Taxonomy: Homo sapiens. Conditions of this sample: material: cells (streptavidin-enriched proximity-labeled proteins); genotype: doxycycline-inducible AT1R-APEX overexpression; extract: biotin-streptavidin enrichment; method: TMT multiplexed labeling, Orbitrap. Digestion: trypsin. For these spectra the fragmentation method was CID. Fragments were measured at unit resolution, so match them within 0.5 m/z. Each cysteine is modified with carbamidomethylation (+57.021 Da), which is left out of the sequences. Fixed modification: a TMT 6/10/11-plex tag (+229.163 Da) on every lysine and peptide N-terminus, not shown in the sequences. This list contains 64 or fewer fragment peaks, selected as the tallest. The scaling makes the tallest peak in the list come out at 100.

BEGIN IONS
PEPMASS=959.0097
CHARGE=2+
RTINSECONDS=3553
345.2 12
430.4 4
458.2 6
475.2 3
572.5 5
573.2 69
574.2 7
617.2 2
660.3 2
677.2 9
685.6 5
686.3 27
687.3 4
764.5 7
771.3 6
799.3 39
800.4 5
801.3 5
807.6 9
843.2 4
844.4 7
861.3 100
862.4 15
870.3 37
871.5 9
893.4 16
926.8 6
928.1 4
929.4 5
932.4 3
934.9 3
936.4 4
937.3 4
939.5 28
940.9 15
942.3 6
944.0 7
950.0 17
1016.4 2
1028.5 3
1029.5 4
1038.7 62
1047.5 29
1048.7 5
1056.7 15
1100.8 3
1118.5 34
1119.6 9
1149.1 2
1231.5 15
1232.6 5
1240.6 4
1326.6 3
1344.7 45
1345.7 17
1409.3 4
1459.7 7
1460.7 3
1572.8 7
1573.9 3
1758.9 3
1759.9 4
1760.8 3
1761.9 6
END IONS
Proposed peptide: DLDLLASVPSPSSSGSR
Estimated probability: 99%
Modified residues: only the fixed ones | Precursor mass error: -0.3 ppm | Explained intensity: 77% | Cleavages seen: 8 of 16 | Protein: Stromal membrane-associated protein 2 (SMAP2, Q8WU79) | Protein positions: 210-226 | Organism: Homo sapiens | Measured neutral mass: 1916.005 Da | Stretches of unproven order: S7-V8, P9-S10, P11-R17
Peak identities:
mz,ion
345.2,b1
430.4,a2
458.2,b2
475.2,y5-H2O
573.2,b3
574.2,b3 isotope
660.3,y7-NH3
677.2,y7
686.3,b4
687.3,b4 isotope
771.3,a5
799.3,b5
800.4,b5 isotope
843.2,y9-H2O
844.4,y9-NH3
861.3,y9
862.4,y9 isotope
870.3,b6
871.5,b6 isotope
939.5,b7-H2O
942.3,y10-H2O
950.0,p-H2O²⁺
1028.5,a8
1029.5,y11-H2O
1047.5,y11
1048.7,y11 isotope
1056.7,b8
1118.5,y12
1119.6,y12 isotope
1231.5,y13
1232.6,y13 isotope
1240.6,b10
1326.6,y14-H2O
1344.7,y14
1345.7,y14 isotope
1459.7,y15
1460.7,y15 isotope
1572.8,y16
1573.9,y16 isotope